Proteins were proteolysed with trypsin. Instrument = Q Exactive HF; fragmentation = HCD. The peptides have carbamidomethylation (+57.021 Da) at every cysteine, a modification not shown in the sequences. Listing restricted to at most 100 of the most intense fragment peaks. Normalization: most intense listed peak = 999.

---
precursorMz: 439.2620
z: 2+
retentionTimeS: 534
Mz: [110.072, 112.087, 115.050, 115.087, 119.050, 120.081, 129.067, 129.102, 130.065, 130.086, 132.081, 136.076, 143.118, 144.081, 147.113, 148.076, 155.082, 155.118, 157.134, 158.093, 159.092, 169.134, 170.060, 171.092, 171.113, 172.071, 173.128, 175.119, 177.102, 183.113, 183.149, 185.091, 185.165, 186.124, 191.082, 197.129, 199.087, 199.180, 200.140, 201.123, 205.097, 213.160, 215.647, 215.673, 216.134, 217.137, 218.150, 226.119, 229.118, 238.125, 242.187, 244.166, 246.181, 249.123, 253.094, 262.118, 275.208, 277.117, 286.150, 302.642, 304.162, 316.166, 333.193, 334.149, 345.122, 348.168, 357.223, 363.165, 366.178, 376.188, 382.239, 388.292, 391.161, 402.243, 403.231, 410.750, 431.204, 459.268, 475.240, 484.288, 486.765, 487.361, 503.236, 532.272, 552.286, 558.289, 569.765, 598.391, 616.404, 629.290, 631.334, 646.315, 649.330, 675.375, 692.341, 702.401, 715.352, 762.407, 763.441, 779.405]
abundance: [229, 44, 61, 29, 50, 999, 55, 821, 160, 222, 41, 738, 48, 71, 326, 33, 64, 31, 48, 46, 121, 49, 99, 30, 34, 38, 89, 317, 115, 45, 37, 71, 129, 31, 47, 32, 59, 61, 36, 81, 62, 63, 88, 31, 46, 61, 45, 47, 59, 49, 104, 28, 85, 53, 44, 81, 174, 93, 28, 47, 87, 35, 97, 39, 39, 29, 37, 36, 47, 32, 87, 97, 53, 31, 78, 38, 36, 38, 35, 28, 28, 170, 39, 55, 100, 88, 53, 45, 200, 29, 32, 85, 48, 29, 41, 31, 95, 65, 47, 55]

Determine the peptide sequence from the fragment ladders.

Precursor neutral mass is 876.509 Da (m/z 439.2620, charge state 2+).

y ions: C-terminus first, starting mass water plus a proton (19.018):
y1 147.113: +128.095 = K
y2 275.208: +128.095 = K
y3 388.292: +113.084 = L/I
y4 487.361: +99.069 = V
y5 616.404: +129.043 = E
How far from the last y ion to MH+? 261.11 = possibly F + N (order not shown)

b ions, from the N-terminus, starting at a proton (1.007):
b ion 115.050: +114.043 = tentatively N, or G + G
b ion 262.118: +147.068 = F
b ion 391.161: +129.043 = E

Result: <114.043>FEVLKK, incomplete where a mass is shown. Read L as L or I.

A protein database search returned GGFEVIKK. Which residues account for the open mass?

GG accounts for the 114.043 gap (calc. 114.043).
The peptide's calculated mass is 876.507 Da.

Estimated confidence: confident
Peak labels: 115.050: b2; 120.081: Imm-F; 129.102: y1-H2O; 130.086: y1-NH3; 147.113: y1; 262.118: b3; 275.208: y2; 363.165: a4; 376.188: internal FEV; 382.239: y6++; 388.292: y3; 391.161: b4; 410.750: y7++; 487.361: y4; 598.391: y5-H2O; 616.404: y5